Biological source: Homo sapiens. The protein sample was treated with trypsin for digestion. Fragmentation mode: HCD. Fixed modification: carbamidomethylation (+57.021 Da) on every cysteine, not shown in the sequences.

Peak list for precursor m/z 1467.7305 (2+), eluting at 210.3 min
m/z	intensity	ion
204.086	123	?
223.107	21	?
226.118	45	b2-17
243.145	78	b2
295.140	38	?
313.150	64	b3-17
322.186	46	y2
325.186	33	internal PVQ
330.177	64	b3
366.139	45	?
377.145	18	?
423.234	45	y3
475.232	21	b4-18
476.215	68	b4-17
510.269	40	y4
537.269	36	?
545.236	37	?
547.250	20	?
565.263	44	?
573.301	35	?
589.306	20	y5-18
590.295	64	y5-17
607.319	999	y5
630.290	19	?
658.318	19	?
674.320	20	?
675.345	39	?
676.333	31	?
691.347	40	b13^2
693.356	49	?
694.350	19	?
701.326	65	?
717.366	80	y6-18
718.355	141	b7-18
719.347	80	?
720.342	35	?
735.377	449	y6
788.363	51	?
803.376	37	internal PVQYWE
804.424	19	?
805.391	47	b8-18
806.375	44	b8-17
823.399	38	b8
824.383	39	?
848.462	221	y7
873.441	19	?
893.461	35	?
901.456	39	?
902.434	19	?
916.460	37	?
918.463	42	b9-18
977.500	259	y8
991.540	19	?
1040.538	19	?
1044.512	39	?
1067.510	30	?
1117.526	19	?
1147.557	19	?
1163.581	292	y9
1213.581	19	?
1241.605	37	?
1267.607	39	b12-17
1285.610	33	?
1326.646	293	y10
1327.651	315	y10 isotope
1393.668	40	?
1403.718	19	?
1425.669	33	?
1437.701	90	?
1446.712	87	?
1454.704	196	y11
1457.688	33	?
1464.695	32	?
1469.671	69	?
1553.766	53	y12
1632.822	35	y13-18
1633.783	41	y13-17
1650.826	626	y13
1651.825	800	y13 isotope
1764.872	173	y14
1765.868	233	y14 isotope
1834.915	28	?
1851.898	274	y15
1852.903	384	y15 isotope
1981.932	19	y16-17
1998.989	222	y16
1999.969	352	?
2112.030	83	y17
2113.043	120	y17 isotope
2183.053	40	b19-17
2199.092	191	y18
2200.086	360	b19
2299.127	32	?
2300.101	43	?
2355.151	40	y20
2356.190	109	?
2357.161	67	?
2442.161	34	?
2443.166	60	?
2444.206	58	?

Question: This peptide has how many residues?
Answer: Residues: 25.

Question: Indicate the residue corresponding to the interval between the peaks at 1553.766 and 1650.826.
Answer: Spacing 97.060 -> proline (P), residue mass 97.053.

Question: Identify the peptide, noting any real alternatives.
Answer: (carb)-KASYSGVSLFSNPVQYWEIQPSTFR (confidence 0.99)

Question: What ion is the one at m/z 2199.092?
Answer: m/z 2199.092 represents y18, namely the last 18 residues (SLFSNPVQYWEIQPSTFR), charge 1+.

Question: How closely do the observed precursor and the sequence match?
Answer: The calculated m/z equals 1467.7247; accordingly, the error equals +4.0 ppm.